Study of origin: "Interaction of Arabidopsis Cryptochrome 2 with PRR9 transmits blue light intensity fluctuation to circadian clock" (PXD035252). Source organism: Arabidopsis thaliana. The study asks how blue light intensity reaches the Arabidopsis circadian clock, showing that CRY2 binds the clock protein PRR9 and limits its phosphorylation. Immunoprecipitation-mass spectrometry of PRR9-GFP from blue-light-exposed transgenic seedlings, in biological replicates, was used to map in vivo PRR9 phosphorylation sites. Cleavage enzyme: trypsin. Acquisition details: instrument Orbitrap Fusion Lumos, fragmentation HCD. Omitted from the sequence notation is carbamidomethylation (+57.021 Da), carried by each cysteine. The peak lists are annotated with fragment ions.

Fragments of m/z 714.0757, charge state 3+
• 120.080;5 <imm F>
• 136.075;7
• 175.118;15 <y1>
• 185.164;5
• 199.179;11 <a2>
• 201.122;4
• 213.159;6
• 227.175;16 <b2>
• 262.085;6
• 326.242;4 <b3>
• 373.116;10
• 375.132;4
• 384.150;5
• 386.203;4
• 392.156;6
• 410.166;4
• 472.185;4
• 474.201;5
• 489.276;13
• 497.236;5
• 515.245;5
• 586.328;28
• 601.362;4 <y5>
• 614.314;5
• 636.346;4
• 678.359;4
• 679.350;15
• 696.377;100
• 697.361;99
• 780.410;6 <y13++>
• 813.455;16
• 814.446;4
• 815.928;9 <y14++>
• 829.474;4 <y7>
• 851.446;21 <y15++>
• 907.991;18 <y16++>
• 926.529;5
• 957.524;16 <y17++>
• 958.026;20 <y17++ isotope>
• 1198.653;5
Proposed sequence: ILVLAATNRPFDLDEAIIR (90%)
Molecular formula: C97H162N26O28 | Calculated monoisotopic mass: 2139.2052 Da | Mass error: +0.0 ppm | Matched intensity: 28% | Bonds covered: 8 of 18 | Residues the ladder does not order: T7-D12, L13-D14, E15-I18